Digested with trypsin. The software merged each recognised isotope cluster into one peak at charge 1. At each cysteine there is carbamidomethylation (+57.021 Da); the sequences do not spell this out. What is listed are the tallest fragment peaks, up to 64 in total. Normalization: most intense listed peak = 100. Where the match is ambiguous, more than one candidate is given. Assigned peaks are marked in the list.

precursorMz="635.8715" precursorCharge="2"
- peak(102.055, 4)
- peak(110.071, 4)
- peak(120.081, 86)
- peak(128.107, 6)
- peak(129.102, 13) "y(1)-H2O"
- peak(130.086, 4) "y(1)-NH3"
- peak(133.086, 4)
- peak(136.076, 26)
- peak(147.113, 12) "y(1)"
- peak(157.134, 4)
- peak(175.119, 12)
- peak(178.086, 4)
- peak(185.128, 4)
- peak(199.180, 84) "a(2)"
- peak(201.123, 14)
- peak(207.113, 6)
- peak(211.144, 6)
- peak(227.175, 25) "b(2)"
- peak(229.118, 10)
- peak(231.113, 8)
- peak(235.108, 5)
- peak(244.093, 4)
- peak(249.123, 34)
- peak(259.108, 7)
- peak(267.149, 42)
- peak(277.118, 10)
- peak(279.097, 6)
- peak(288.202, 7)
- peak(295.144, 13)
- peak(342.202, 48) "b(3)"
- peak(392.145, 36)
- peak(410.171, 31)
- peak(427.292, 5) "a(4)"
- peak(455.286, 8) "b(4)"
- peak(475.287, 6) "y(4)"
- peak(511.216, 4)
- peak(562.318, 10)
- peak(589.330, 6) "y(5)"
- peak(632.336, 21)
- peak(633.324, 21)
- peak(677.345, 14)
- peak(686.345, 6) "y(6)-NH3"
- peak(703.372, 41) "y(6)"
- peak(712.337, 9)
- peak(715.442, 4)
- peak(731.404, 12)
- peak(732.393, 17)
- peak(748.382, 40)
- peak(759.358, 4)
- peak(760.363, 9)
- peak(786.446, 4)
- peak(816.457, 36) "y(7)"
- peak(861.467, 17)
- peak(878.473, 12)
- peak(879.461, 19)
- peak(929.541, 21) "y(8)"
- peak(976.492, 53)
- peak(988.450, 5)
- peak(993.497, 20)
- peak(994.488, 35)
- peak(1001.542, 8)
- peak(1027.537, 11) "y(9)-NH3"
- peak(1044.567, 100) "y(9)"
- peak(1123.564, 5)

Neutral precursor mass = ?
1269.728 Da, obtained as 2 × (m/z − 1.00728).

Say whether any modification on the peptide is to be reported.
No, none.

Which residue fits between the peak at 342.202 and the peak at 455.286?
Observed difference: 113.084. Matching residue: leucine or isoleucine (L/I). Residue mass: 113.084.

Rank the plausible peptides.
LIDLINNNTLK
Confidence in the match: 99%
Runners-up: -

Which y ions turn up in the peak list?
y1, y4, y5, y6, y7, y8 and y9.

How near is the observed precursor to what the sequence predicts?
Theoretical m/z = 635.8719, thus error = -0.6 ppm.

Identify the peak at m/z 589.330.
You are looking at y(5) at m/z 589.330, which corresponds to the last 5 residues (NNTLK), charge 1+.

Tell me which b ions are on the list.
b2, b3 and b4.